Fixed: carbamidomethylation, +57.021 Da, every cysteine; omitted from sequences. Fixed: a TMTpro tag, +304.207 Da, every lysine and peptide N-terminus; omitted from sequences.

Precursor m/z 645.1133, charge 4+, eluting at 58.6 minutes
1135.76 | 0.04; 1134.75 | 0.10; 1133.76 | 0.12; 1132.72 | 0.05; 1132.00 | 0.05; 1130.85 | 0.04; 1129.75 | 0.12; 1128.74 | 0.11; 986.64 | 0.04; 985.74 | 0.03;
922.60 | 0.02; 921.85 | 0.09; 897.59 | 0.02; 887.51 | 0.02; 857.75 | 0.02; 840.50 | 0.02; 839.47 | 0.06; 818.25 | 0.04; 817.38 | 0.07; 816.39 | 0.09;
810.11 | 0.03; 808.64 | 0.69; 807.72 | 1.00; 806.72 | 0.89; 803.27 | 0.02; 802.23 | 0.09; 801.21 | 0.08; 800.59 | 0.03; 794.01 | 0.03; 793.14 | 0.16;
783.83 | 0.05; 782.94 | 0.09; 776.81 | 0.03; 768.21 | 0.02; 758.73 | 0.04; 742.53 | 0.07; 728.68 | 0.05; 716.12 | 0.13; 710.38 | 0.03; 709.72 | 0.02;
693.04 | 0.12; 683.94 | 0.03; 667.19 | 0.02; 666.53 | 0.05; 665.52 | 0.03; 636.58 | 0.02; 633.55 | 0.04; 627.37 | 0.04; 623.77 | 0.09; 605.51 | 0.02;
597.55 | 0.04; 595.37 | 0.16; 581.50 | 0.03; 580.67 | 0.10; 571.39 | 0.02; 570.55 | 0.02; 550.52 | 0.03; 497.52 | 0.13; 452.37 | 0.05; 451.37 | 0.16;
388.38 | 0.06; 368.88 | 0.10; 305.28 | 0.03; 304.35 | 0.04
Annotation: [(451.37, "y1"), (497.52, "y5²⁺"), (597.55, "y7²⁺"), (580.67, "y9³⁺"), (623.77, "y10³⁺"), (710.38, "b3"), (839.47, "b4"), (693.04, "b6²⁺"), (793.14, "b8²⁺"), (921.85, "b10²⁺"), (368.88, "y3²⁺ or y6-H2O³⁺"), (840.50, "b4 M+1")]
Leading candidate: FEEEIKAEQEERK (prob. 99%)
PTMs: only the fixed ones
Chemical formula: C95[13C]21H188N22[15N]6O36
Intensity explained: 18%
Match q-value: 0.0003
Residues whose order the peaks leave open: F1-E3, I5-K6, A7-E8, Q9-E10, E11-R12

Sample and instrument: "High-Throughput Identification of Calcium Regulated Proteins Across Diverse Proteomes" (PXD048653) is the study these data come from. Sample source (organism): Homo sapiens. HEK293T lysate mixed with EGTA, CaCl2, MgCl2 or both, heated 42-62 °C, soluble fraction collected; reduced, alkylated, SP3 cleanup, LysC/trypsin digestion, TMTpro labelling, fractionation; Orbitrap Eclipse LC-MS/MS. Recorded for this sample: strain: HEK293T; material: cell lysate, soluble fraction after heating; treatment: thermal gradient 42-62 °C (PISA); fraction: 2. The protease used was trypsin. The spectra come from Orbitrap Eclipse, and fragmentation was by CID. Fragment masses are of low resolution, good to about 0.5 m/z.